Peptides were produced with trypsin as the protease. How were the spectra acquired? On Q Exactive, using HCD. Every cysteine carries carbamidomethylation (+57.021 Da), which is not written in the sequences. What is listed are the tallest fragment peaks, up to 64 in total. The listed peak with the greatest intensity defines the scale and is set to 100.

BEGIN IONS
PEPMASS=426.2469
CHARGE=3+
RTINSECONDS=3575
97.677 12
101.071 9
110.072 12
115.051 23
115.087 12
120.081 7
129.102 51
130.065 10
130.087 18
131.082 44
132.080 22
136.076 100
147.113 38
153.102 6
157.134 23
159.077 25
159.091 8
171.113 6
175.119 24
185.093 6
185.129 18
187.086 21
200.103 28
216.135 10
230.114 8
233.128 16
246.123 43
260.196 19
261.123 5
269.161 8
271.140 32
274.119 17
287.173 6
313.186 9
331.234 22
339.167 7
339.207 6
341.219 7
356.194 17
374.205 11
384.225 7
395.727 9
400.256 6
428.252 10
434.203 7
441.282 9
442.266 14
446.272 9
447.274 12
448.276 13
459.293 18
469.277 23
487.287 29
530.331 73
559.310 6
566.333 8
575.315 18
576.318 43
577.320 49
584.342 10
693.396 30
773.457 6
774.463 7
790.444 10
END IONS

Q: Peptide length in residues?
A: Its length is 12 residues.

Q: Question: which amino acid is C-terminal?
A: K, lysine.

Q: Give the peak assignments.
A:
m/z 147.113: y1
m/z 260.196: y2
m/z 331.234: y3
m/z 459.293: y4
m/z 530.331: y5
m/z 693.396: y6
m/z 790.444: y7
m/z 395.727: y7++
m/z 216.135: b2
m/z 287.173: b3
m/z 400.256: b4
m/z 487.287: b5
m/z 584.342: b6
m/z 374.205: b7++
m/z 129.102: y1-H2O
m/z 130.087: y1-NH3
m/z 441.282: y4-H2O
m/z 442.266: y4-NH3
m/z 269.161: b3-H2O
m/z 469.277: b5-H2O
m/z 566.333: b6-H2O
m/z 271.140: internal-AQA
m/z 313.186: internal-QAL
m/z 384.225: internal-AQAL
m/z 434.203: internal-YAQA
m/z 101.071: imm(Q)
m/z 136.076: imm(Y)

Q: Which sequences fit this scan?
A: SKALSPYAQALK (secure)

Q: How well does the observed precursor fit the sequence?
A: Referenced to the computed m/z of 426.2468, the error is +0.1 ppm.

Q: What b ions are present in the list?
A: b2, b3, b4, b5, b6 and b7.